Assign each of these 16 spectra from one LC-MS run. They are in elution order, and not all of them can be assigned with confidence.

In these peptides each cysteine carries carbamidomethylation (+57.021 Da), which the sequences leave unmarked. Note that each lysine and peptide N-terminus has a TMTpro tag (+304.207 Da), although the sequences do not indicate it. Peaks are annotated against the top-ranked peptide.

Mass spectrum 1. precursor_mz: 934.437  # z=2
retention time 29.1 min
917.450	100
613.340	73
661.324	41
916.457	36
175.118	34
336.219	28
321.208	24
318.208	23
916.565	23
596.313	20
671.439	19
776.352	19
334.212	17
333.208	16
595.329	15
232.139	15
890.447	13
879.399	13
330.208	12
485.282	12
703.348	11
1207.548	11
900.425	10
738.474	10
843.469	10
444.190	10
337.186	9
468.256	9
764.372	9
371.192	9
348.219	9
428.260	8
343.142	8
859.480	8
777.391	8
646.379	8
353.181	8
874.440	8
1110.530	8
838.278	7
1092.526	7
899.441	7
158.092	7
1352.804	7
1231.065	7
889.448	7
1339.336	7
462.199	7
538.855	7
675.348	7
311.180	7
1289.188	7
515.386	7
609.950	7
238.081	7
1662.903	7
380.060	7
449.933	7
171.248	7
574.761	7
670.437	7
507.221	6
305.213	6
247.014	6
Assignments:
m/z 175.12: y1 +R
m/z 232.14: y2 +G
m/z 661.32: y7
m/z 776.35: y8 +D
m/z 764.37: b5
m/z 879.40: b6 +D
m/z 1092.53: b8 +GR
m/z 1207.55: b9 +D
m/z 158.09: y1-NH3
m/z 305.21: whole tag
Best hit: GETGDDGRDGVGSEGR
Match probability: 0.90
Next best: none
Modifications: only the fixed ones; Elemental formula: C66[13C]7H119N23[15N]2O32; Source protein: Collagen alpha-3(VI) chain (COL6A3, P12111); Species: Homo sapiens; Order not shown by the fragments: G1-D5, G7-R8, G10-E14

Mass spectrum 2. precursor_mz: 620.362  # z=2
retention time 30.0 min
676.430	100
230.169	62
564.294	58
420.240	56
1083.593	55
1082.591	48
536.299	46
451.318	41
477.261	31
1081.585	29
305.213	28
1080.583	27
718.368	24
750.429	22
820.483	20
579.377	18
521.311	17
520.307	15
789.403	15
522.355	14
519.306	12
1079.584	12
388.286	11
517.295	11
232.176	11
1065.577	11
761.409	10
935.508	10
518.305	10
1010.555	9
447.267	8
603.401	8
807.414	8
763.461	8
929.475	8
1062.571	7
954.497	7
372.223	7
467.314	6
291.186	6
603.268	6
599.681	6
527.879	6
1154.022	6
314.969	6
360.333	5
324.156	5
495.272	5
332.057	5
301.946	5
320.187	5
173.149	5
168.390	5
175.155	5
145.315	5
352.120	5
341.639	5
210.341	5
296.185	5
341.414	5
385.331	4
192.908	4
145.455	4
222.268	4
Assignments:
m/z 451.32: y1 +K
m/z 522.36: y2 +A
m/z 579.38: y3 +G
m/z 676.43: y4 +P
m/z 763.46: y5 +S
m/z 820.48: y6 +G
m/z 420.24: b1 +D
m/z 477.26: b2 +G
m/z 564.29: b3 +S
m/z 718.37: b5 +PG
m/z 789.40: b6 +A
m/z 536.30: a3
m/z 761.41: a6
m/z 305.21: whole tag
Best hit: DGSPGAK
Match probability: 0.99
Next best: none
Modifications: only the fixed ones; Elemental formula: C41[13C]14H92N10[15N]4O17; Source protein: Collagen alpha-1(I) chain (COL1A1, P02452); Species: Homo sapiens; Order not shown by the fragments: none

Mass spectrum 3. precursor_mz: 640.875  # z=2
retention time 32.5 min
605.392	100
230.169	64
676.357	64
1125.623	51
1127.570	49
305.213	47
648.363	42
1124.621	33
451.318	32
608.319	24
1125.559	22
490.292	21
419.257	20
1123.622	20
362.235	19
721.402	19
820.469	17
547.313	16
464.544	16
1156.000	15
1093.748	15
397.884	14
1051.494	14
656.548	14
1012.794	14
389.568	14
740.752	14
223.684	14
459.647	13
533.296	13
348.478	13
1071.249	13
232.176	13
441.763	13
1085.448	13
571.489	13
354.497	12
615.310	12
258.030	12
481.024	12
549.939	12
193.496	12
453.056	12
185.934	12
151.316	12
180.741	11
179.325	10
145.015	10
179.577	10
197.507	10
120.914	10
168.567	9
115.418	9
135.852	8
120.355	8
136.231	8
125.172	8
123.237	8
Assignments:
m/z 451.32: y1 +K
m/z 605.39: y3 +PG
m/z 362.24: b1 +G
m/z 419.26: b2 +G
m/z 490.29: b3 +A
m/z 547.31: b4 +G
m/z 676.36: b5 +E
m/z 648.36: a5
m/z 305.21: whole tag
Best hit: GGAGEPGK
Match probability: 0.95
Next best: none
Modifications: only the fixed ones; Elemental formula: C43[13C]14H95N11[15N]4O17; Order not shown by the fragments: P6-G7

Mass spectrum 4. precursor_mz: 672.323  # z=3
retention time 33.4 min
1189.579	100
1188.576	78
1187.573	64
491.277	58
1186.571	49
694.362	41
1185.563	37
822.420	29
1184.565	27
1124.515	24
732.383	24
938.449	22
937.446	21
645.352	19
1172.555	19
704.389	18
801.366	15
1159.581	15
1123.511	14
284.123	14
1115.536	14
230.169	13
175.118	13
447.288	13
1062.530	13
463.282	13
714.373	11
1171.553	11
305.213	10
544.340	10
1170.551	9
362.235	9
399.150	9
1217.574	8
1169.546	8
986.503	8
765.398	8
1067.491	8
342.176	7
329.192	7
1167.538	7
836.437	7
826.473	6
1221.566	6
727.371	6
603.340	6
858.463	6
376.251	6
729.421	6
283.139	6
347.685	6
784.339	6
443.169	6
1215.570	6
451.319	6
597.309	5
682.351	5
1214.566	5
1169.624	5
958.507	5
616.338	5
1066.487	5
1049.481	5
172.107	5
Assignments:
m/z 175.12: y1 +R
m/z 329.19: y3 +GP
m/z 362.24: b1 +G
m/z 491.28: b2 +E
m/z 645.35: b4 +PG
m/z 732.38: b5 +S
m/z 1186.57: b10
m/z 597.31: y6-CH4SO
m/z 694.36: y7-CH4SO
m/z 765.40: y8-CH4SO
m/z 822.42: y9-CH4SO
m/z 714.37: b5-H2O
m/z 1169.55: b10-NH3
m/z 463.28: a2
m/z 704.39: a5
m/z 283.14: internal PGQ
m/z 284.12: internal EPG
m/z 305.21: whole tag
m/z 1170.55: b10-NH3 13C
m/z 1171.55: b10-NH3 13C2
m/z 1187.57: b10 13C
m/z 1188.58: b10 13C2
m/z 1189.58: b10 13C3
Best hit: GEPGSPGENGAPGQM(+15.99)GPR
Match probability: 0.90
Next best: none
Modifications: oxidation on M15; Elemental formula: C76[13C]7H132N24[15N]2O30S; Source protein: Collagen alpha-1(I) chain (COL1A1, P02452); Species: Homo sapiens; Order not shown by the fragments: P3-G4, P6-G10, A11-M15, G16-P17

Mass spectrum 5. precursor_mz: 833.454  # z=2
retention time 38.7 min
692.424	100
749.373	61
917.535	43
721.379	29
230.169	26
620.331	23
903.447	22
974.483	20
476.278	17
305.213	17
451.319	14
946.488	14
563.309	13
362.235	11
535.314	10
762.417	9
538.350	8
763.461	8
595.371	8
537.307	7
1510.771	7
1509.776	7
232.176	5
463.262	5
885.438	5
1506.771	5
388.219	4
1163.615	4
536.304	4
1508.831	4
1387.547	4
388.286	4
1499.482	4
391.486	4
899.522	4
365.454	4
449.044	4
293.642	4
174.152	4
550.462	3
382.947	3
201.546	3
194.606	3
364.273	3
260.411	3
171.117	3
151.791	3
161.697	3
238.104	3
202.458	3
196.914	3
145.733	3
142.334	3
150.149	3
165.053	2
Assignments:
m/z 451.32: y1 +K
m/z 538.35: y2 +S
m/z 595.37: y3 +G
m/z 692.42: y4 +P
m/z 763.46: y5 +A
m/z 917.54: y7 +PG
m/z 362.24: b1 +G
m/z 476.28: b2 +N
m/z 563.31: b3 +S
m/z 620.33: b4 +G
m/z 749.37: b5 +E
m/z 903.45: b7 +PG
m/z 974.48: b8 +A
m/z 899.52: y7-H2O
m/z 885.44: b7-H2O
m/z 535.31: a3
m/z 721.38: a5
m/z 946.49: a8
m/z 305.21: whole tag
Best hit: GNSGEPGAPGSK
Match probability: 0.99
Next best: none
Modifications: only the fixed ones; Elemental formula: C58[13C]14H118N16[15N]4O24; Source protein: Collagen alpha-1(I) chain (COL1A1, P02452); Species: Homo sapiens; Order not shown by the fragments: P6-G7

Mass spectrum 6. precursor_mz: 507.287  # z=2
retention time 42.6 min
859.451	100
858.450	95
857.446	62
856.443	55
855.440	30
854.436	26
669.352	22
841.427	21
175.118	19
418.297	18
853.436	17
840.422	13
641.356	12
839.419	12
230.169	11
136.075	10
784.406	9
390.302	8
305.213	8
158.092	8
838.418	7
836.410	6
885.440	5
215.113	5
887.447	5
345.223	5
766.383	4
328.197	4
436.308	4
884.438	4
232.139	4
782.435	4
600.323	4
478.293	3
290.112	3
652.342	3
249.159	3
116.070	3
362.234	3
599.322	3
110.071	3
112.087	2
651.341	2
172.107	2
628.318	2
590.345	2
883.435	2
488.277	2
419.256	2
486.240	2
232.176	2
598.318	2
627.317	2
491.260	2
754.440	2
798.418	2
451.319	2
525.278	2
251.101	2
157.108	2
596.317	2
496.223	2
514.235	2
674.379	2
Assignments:
m/z 175.12: y1 +R
m/z 232.14: y2 +G
m/z 345.22: y3 +L
m/z 652.34: y6 +GSY
m/z 362.23: b1 +G
m/z 419.26: b2 +G
m/z 669.35: b4 +SY
m/z 782.44: b5 +L
m/z 157.11: y1-H2O
m/z 158.09: y1-NH3
m/z 215.11: y2-NH3
m/z 328.20: y3-NH3
m/z 491.26: y4-NH3
m/z 488.28: b3-H2O
m/z 651.34: b4-H2O
m/z 478.29: a3
m/z 641.36: a4
m/z 754.44: a5
m/z 112.09: immonium R-NH3
m/z 136.08: immonium Y
m/z 305.21: whole tag
Best hit: GGSYLGR
Match probability: 0.90
Next best: none
Modifications: only the fixed ones; Elemental formula: C38[13C]7H73N11[15N]2O13; Source protein: Sulfhydryl oxidase 1 (QSOX1, O00391); Species: Homo sapiens; Order not shown by the fragments: S3-Y4

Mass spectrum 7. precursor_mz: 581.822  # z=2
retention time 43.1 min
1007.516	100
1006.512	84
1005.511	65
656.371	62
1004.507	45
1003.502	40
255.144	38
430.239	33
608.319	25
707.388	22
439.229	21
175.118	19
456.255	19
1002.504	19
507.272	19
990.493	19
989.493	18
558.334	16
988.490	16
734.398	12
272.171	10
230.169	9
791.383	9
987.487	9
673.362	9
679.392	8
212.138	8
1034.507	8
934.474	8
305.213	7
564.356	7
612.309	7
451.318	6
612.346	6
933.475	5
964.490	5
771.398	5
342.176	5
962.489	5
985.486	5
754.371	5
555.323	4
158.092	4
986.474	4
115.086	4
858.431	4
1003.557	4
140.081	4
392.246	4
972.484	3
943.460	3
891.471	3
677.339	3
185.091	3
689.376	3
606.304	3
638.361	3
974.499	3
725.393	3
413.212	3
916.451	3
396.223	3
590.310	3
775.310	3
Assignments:
m/z 175.12: y1 +R
m/z 272.17: y2 +P
m/z 456.26: y4 +PS
m/z 555.32: y5 +V
m/z 656.37: y6 +T
m/z 771.40: y7 +D
m/z 392.25: b1 +S
m/z 507.27: b2 +D
m/z 608.32: b3 +T
m/z 707.39: b4 +V
m/z 891.47: b6 +PS
m/z 158.09: y1-NH3
m/z 255.14: y2-NH3
m/z 342.18: y3-NH3
m/z 439.23: y4-NH3
m/z 638.36: y6-H2O
m/z 754.37: y7-NH3
m/z 590.31: b3-H2O
m/z 689.38: b4-H2O
m/z 679.39: a4
m/z 305.21: whole tag
Best hit: SDTVPSPR
Match probability: 0.99
Next best: none
Modifications: only the fixed ones; Elemental formula: C43[13C]7H84N12[15N]2O17; Source protein: Fibronectin (FN1, P02751); Species: Homo sapiens; Order not shown by the fragments: P5-S6

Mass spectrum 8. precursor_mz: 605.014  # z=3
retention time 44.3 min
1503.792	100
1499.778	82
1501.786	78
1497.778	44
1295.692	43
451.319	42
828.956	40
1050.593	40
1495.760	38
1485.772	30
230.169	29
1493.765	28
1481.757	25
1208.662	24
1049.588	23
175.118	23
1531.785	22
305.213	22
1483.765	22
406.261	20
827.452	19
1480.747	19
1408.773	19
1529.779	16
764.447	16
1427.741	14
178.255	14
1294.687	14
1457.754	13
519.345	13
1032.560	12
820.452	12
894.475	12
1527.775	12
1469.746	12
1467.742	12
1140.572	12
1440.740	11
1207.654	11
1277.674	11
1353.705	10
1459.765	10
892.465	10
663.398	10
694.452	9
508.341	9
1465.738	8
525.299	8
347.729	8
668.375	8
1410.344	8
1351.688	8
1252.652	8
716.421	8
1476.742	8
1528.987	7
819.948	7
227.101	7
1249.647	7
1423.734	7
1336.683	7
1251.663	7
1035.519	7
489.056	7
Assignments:
m/z 175.12: y1 +R
m/z 694.45: y3 +SK
m/z 347.73: y3^2+
m/z 1049.59: y6 +PEE
m/z 525.30: y6^2+
m/z 1207.65: y8 +GT
m/z 1294.69: y9 +S
m/z 406.26: b1 +T
m/z 519.35: b2 +L
m/z 663.40: b4 +SG
m/z 764.45: b5 +T
m/z 1032.56: y6-NH3
m/z 305.21: whole tag
Best hit: TLSGTPEESKR
Match probability: 0.90
Next best: none
Modifications: only the fixed ones; Elemental formula: C65[13C]14H135N17[15N]4O26; Source protein: Isoform 4 of Collagen alpha-3(VI) chain (COL6A3, P12111-4); Species: Homo sapiens; Order not shown by the fragments: P6-E8, S9-K10

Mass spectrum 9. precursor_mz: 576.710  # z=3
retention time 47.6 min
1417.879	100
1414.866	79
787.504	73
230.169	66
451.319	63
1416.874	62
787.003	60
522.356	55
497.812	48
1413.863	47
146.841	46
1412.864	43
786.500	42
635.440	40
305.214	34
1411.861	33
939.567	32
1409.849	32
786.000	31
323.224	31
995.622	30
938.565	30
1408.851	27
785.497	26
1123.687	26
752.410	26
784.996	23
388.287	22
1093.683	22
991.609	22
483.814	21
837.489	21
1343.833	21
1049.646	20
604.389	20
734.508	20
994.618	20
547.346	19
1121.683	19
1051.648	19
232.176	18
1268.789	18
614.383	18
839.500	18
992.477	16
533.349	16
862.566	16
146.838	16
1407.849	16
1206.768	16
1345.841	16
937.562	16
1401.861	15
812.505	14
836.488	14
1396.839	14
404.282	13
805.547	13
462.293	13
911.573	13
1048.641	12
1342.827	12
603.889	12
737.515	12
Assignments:
m/z 451.32: y1 +K
m/z 522.36: y2 +A
m/z 635.44: y3 +L
m/z 734.51: y4 +V
m/z 805.55: y5 +A
m/z 862.57: y6 +G
m/z 991.61: y7 +E
m/z 737.52: b1 +K
m/z 462.29: b3^2+ +EG
m/z 994.62: b4 +A
m/z 497.81: b4^2+
m/z 1093.68: b5 +V
m/z 547.35: b5^2+
m/z 1206.77: b6 +L
m/z 603.89: b6^2+
m/z 305.21: whole tag
Best hit: KEGAVLAK
Match probability: 0.99
Next best: none
Modifications: only the fixed ones; Elemental formula: C60[13C]21H141N13[15N]6O20; Source protein: Sulfhydryl oxidase 1 (QSOX1, O00391); Species: Homo sapiens; Order not shown by the fragments: none

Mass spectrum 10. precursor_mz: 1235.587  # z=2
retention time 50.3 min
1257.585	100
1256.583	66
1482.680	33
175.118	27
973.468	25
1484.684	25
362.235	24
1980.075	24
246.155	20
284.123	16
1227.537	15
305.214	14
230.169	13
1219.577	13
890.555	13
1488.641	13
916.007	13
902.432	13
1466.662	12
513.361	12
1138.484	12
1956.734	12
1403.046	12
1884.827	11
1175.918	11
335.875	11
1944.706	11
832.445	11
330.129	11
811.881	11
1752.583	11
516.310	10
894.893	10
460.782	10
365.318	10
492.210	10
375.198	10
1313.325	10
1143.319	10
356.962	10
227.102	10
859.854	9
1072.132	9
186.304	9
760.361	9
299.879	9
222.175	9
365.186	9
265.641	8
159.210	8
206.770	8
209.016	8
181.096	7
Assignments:
m/z 175.12: y1 +R
m/z 246.16: y2 +A
m/z 375.20: y3 +E
m/z 760.36: y8
m/z 902.43: y10 +AA
m/z 973.47: y11 +A
m/z 1256.58: y14 +PGE
m/z 1482.68: y16 +PE
m/z 362.24: b1 +G
m/z 516.31: b3 +PG
m/z 284.12: internal EPG
m/z 330.13: internal AEE
m/z 305.21: whole tag
m/z 1257.59: y14 13C
Best hit: GPGASGEQPEPGEAAAGGAAEEAR
Match probability: 0.90
Next best: none
Modifications: only the fixed ones; Elemental formula: C95[13C]7H161N29[15N]2O40; Source protein: Golgi resident protein GCP60 (ACBD3, Q9H3P7); Species: Homo sapiens; Order not shown by the fragments: P2-G3, A4-Q8, P9-E10, P11-E13, G17-E21

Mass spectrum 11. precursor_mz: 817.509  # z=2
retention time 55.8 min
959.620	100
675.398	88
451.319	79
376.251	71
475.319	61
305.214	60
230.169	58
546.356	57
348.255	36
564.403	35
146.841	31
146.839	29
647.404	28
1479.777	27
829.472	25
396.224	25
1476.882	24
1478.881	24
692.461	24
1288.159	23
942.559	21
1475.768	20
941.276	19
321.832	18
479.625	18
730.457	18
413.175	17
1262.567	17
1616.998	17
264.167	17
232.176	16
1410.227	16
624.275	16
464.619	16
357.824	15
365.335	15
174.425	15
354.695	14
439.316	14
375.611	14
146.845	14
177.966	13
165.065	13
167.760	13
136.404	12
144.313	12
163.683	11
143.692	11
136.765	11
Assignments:
m/z 451.32: y1 +K
m/z 564.40: y2 +L
m/z 692.46: y3 +Q
m/z 959.62: y6 +PGI
m/z 376.25: b1 +A
m/z 475.32: b2 +V
m/z 546.36: b3 +A
m/z 675.40: b4 +E
m/z 829.47: b6 +PG
m/z 942.56: b7 +I
m/z 348.26: a1
m/z 647.40: a4
m/z 396.22: internal PGIQ
m/z 305.21: whole tag
Best hit: AVAEPGIQLK
Match probability: 0.99
Next best: none
Modifications: only the fixed ones; Elemental formula: C62[13C]14H130N14[15N]4O20; Order not shown by the fragments: P5-G6

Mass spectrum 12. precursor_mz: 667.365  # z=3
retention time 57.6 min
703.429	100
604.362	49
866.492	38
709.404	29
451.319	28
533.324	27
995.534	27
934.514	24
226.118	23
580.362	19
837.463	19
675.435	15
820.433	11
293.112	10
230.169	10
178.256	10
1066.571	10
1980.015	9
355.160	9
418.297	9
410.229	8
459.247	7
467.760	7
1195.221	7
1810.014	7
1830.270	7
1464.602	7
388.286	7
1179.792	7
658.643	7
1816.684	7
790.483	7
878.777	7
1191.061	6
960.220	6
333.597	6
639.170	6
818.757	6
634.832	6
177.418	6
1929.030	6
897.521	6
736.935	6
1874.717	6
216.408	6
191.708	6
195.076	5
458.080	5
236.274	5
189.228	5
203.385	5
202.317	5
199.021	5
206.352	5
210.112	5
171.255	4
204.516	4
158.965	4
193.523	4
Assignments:
m/z 451.32: y1 +K
m/z 580.36: y2 +E
m/z 709.40: y3 +E
m/z 837.46: y4 +Q
m/z 934.51: y5 +P
m/z 467.76: y5^2+
m/z 418.30: b1 +I
m/z 533.32: b2 +D
m/z 604.36: b3 +A
m/z 703.43: b4 +V
m/z 866.49: b5 +Y
m/z 995.53: b6 +E
m/z 1066.57: b7 +A
m/z 820.43: y4-NH3
m/z 410.23: y4-H2O^2+
m/z 459.25: y5-NH3^2+
m/z 675.44: a4
m/z 226.12: internal PQ
m/z 293.11: internal YE
m/z 355.16: internal PQE
Best hit: IDAVYEAPQEEK
Match probability: 0.99
Next best: none
Modifications: only the fixed ones; Elemental formula: C77[13C]14H144N16[15N]4O29; Source protein: 72 kDa type IV collagenase (MMP2, P08253); Species: Homo sapiens; Order not shown by the fragments: none

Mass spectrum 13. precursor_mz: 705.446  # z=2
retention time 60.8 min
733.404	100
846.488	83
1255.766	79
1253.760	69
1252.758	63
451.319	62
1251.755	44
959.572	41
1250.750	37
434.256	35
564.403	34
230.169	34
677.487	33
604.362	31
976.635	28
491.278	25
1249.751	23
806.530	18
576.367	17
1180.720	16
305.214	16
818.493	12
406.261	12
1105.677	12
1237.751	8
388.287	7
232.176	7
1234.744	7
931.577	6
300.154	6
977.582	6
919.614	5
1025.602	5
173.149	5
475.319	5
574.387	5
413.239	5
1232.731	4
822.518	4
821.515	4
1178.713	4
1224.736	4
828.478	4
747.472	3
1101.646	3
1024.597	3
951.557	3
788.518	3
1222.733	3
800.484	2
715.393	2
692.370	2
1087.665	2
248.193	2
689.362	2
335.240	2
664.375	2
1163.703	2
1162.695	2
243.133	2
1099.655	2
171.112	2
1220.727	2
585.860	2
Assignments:
m/z 451.32: y1 +K
m/z 564.40: y2 +L
m/z 677.49: y3 +L
m/z 806.53: y4 +E
m/z 919.61: y5 +L
m/z 976.64: y6 +G
m/z 434.26: b1 +E
m/z 491.28: b2 +G
m/z 604.36: b3 +L
m/z 733.40: b4 +E
m/z 846.49: b5 +L
m/z 959.57: b6 +L
m/z 788.52: y4-H2O
m/z 715.39: b4-H2O
m/z 828.48: b5-H2O
m/z 406.26: a1
m/z 576.37: a3
m/z 818.49: a5
m/z 931.58: a6
m/z 171.11: internal GL
m/z 243.13: internal LE
m/z 300.15: internal GLE
m/z 413.24: internal GLEL
m/z 305.21: whole tag
Best hit: EGLELLK
Match probability: 0.99
Next best: none
Modifications: only the fixed ones; Elemental formula: C52[13C]14H114N10[15N]4O18; Order not shown by the fragments: none

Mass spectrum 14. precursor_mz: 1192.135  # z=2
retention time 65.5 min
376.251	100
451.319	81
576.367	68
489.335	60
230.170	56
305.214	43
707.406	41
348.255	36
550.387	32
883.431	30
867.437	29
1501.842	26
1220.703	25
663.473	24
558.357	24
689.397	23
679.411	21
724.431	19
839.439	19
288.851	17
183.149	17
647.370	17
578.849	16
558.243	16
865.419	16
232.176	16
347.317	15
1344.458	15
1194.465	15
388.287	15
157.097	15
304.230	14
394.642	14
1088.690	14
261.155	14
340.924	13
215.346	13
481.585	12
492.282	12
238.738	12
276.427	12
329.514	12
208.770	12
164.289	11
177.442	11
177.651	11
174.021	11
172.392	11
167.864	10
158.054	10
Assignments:
m/z 451.32: y1 +K
m/z 550.39: y2 +V
m/z 663.47: y3 +L
m/z 376.25: b1 +A
m/z 489.34: b2 +L
m/z 576.37: b3 +S
m/z 707.41: b4 +M
m/z 867.44: b5 +C
m/z 558.36: b3-H2O
m/z 689.40: b4-H2O
m/z 348.26: a1
m/z 679.41: a4
m/z 839.44: a5
m/z 305.21: whole tag
Best hit: ALSMCP(+15.99)PSPLGCELVK
Match probability: 0.30
Next best: ALSMCPP(+15.99)SPLGCELVK (prob. 0.30); ALSMCPPSP(+15.99)LGCELVK (prob. 0.30); ALSM(+15.99)CPPSPLGCELVK (prob. 0.15)
The doubt is over which residue is modified.
Source protein: Insulin-like growth factor-binding protein 5 (IGFBP5, P24593); Species: Homo sapiens

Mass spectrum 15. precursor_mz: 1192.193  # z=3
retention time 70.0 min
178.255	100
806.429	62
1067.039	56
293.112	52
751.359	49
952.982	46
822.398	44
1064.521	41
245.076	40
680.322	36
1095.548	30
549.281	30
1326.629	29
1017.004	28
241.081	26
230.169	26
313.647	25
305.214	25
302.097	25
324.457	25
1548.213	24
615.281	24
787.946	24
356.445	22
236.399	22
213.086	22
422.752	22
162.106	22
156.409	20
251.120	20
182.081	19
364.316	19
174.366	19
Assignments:
m/z 182.08: y1 +Y
m/z 549.28: b2 +ED
m/z 680.32: b3 +M
m/z 751.36: b4 +A
m/z 822.40: b5 +A
m/z 1064.52: b7 +LE
m/z 806.43: b9^2+ +KD
m/z 1017.00: b12^2+ +YEE
m/z 293.11: y2-H2O
m/z 302.10: internal DGE
m/z 305.21: whole tag
Best hit: EDMAALEKDYEEVGADSADGEDEGEEY
Match probability: 0.90
Next best: none
Modifications: only the fixed ones; Elemental formula: C137[13C]14H226N30[15N]4O63S; Source protein: Tubulin alpha-1C chain (TUBA1C, Q9BQE3); Species: Homo sapiens; Order not shown by the fragments: E1-D2, L6-E7, K8-D9, Y10-E12, V13-E26

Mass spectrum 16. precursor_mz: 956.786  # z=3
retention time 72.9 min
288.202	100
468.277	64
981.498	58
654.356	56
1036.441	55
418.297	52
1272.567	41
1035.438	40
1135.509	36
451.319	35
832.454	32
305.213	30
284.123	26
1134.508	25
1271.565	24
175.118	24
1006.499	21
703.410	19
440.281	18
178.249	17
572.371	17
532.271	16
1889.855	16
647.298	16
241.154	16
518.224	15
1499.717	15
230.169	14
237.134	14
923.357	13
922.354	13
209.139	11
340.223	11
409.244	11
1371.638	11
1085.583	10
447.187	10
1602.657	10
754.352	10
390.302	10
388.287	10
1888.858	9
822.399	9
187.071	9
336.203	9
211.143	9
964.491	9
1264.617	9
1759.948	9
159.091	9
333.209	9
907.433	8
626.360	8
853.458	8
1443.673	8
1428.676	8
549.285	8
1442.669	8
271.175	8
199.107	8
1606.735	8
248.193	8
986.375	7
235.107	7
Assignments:
m/z 175.12: y1 +R
m/z 288.20: y2 +I
m/z 532.27: y4 +ED
m/z 647.30: y5 +D
m/z 922.35: y7 +CD
m/z 1035.44: y8 +I
m/z 518.22: y8^2+
m/z 1134.51: y9 +V
m/z 1271.57: y10 +H
m/z 468.28: b1 +Y
m/z 654.36: b2 +W
m/z 981.50: b5 +PTE
m/z 1264.62: b8 +PGE
m/z 271.18: y2-NH3
m/z 440.28: a1
m/z 626.36: a2
m/z 187.07: internal GE
m/z 199.11: internal PT
m/z 209.14: internal VH-CO
m/z 235.11: internal YA
m/z 237.13: internal VH
m/z 284.12: internal EPG
m/z 336.20: internal VHV
m/z 447.19: internal PGEY
m/z 159.09: immonium W
m/z 305.21: whole tag
m/z 923.36: y7 13C
Best hit: YWPTEPGEYAVHVICDDEDIR
Match probability: 0.99
Next best: none
Modifications: only the fixed ones; Elemental formula: C122[13C]7H187N29[15N]2O41S; Source protein: Filamin-C (FLNC, Q14315); Species: Homo sapiens; Order not shown by the fragments: P3-E5, P6-E8, Y9-V11, C15-D16, E18-D19

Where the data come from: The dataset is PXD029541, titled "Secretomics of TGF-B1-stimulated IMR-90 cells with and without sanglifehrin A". Organism of origin: Homo sapiens. The study asks whether the natural product sanglifehrin A, which targets the collagen chaperone cyclophilin B, reduces collagen secretion by activated myofibroblasts. The secreted proteins of TGF-beta1-stimulated IMR-90 lung fibroblasts, with and without sanglifehrin A, were profiled by TMT-labelled quantitative proteomics. Each run holds a fraction of one multiplexed pool. Recorded for this sample: strain: IMR-90; material: lung fibroblast culture supernatant (secretome); method: TMT multiplexed, Orbitrap Fusion Lumos; extract: tryptic peptides. The proteins were cleaved with trypsin.